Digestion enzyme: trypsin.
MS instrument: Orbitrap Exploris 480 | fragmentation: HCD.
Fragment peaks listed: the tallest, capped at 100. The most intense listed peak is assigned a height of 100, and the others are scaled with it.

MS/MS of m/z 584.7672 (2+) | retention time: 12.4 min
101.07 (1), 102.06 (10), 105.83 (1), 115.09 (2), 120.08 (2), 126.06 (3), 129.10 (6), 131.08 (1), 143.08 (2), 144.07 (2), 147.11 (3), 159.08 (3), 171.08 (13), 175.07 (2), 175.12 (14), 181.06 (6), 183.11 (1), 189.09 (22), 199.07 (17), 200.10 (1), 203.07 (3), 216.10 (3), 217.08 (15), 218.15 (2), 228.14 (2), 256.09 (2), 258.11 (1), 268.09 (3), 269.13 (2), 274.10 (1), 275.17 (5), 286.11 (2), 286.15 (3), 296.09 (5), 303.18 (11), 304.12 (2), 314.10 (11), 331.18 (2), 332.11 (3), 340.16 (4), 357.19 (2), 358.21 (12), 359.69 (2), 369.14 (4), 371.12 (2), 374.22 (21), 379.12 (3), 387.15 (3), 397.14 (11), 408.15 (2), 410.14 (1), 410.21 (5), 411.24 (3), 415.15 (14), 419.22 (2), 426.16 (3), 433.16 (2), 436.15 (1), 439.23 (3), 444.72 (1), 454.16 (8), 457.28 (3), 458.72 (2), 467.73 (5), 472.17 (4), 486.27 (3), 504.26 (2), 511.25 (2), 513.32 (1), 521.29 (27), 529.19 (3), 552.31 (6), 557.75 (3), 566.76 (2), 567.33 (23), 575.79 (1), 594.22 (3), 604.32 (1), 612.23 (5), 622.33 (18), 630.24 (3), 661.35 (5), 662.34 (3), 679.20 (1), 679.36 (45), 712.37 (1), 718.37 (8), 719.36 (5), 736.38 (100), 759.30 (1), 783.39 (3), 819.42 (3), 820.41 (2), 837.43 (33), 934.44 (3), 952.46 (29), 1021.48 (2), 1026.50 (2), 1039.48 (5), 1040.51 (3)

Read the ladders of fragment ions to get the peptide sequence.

The precursor's neutral mass is 1167.520 Da, given m/z 584.7672 and charge 2+.

y ladder, read from the C-terminal end, beginning with water plus a proton (19.018):
y1 175.12: +156.10 = R
y2 303.18: +128.06 = Q
y3 374.22: +71.04 = A
y4 521.29: +147.07 = F
y5 622.33: +101.04 = T
y6 679.36: +57.03 = G
y7 736.38: +57.02 = G
y8 837.43: +101.05 = T
y9 952.46: +115.03 = perhaps D
y10 1039.48: +87.02 = S
From the end of the y ladder to the whole peptide (MH+): 129.05 = E

b series | from N-terminus | start H+ (1.007):
b2 217.08: +216.07 = a gap that could be D + T, or E + S
b3 332.11: +115.03 = perhaps D
b4 433.16: +101.05 = T

So far the sequence reads ES[115.03 Da]TGGTFAQR, with masses in place of the unread parts.

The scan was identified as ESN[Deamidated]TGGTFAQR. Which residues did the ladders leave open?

Gap 115.03 -> N[Deamidated] (115.027)
The peptide's calculated mass is 1167.516 Da.

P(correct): 99%
Identified fragments:
101.07	imm(Q)
102.06	a1
120.08	imm(F)
131.08	TG-CO internal
159.08	TG internal
175.07	SN[Deamidated]-CO internal
175.12	y1
189.09	a2
199.07	b2-H2O
200.10	AQ internal
203.07	SN[Deamidated] internal
216.10	TGG internal
217.08	b2
256.09	N[Deamidated]TG-H2O internal
274.10	N[Deamidated]TG internal
286.15	y2-NH3
303.18	y2
304.12	a3
314.10	b3-H2O
331.18	y6-H2O(2+)
332.11	b3
357.19	y3-NH3
359.69	y7-H2O(2+)
374.22	y3
410.21	y8-H2O(2+)
415.15	b4-H2O
419.22	y8(2+)
433.16	b4
467.73	y9-H2O(2+)
472.17	b5-H2O
504.26	y4-NH3
511.25	y10-H2O(2+)
521.29	y4
529.19	b6-H2O
604.32	y5-H2O
622.33	y5
630.24	b7-H2O
661.35	y6-H2O
679.36	y6
718.37	y7-H2O
736.38	y7
819.42	y8-H2O
837.43	y8
934.44	y9-H2O
952.46	y9
1021.48	y10-H2O
1039.48	y10